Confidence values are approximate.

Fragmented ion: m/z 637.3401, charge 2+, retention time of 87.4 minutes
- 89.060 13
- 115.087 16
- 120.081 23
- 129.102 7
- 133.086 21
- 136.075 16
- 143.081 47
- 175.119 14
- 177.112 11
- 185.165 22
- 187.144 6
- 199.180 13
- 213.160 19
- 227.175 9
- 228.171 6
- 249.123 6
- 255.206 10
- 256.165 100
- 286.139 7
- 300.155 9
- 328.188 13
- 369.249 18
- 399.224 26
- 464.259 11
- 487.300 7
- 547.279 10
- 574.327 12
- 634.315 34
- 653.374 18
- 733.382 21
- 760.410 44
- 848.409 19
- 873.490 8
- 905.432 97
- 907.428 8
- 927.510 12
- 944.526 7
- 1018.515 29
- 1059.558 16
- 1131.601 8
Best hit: [+43.0058]-VLLGDVSTEAAR [99%]
PTMs: carbamylation on the N-terminus; Elemental formula: C53H92N16O20; Monoisotopic mass: 1272.6674 Da; Precursor error: -1.4 ppm; Matched intensity: 60%; Cleavages seen: 8 of 11; Protein match: Structure-specific endonuclease subunit SLX4 (SLX4, Q8IY92); Measured neutral mass: 1272.666 Da; Residues whose order the peaks leave open: T8-A11
Annotated peaks: 115.09 a1+, 143.08 b1+, 175.12 y1+, 199.18 internal LL-CO, 227.18 internal LL, 228.17 a2+, 256.17 b2+, 286.14 internal LGD, 369.25 b3+, 399.22 internal LLGD, 547.28 y5+, 634.32 y6+, 733.38 y7+, 848.41 y8+, 905.43 y9+, 1018.52 y10+, 1131.60 y11+

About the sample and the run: Species: Homo sapiens. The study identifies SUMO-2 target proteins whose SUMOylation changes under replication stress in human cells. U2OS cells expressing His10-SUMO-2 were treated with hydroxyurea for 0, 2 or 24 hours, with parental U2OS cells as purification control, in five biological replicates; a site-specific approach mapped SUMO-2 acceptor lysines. The sample: strain: U2OS; treatment: hydroxyurea; time: 24 h; extract: His10-SUMO-2 conjugate purification (denaturing). The digesting enzyme was trypsin. Fragmentation type: HCD.